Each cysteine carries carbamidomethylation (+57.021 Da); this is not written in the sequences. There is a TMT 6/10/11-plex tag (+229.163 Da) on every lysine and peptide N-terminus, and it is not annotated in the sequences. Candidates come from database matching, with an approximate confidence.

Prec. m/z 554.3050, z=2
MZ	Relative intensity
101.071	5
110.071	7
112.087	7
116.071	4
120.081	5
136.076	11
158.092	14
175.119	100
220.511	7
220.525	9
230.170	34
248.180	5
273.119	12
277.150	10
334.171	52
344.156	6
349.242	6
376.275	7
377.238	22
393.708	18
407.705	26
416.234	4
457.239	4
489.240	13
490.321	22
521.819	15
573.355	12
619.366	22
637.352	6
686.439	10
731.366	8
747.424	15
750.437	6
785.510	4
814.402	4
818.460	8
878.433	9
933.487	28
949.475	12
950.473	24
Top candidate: FIEQADR (secure)
Modified residues: only the fixed ones
Calculated mass: 1106.5923 Da
Matched intensity: 55%
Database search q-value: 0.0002
Labelled peaks: y1 = 175.119, tag ion = 230.170, b6 = 933.487, b2 = 490.321, b3 = 619.366, b1 = 377.238, b4 = 747.424, y1-NH3 = 158.092, y4 = 489.240, y2-NH3 = 273.119, b5 = 818.460, y6 = 731.366, immonium R-NH3 = 112.087, y3-NH3 = 344.156, a1 = 349.242, immonium F = 120.081, immonium Q = 101.071

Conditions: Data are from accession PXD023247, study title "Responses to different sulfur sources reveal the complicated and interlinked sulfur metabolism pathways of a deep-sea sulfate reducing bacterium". organism=Oceanidesulfovibrio marinus. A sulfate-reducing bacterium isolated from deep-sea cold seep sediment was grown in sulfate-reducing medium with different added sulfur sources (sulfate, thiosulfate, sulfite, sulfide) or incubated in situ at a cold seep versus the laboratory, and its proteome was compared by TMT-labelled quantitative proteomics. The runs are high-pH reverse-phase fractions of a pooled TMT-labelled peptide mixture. For digestion, trypsin was used. These are HCD spectra acquired on Q Exactive Plus.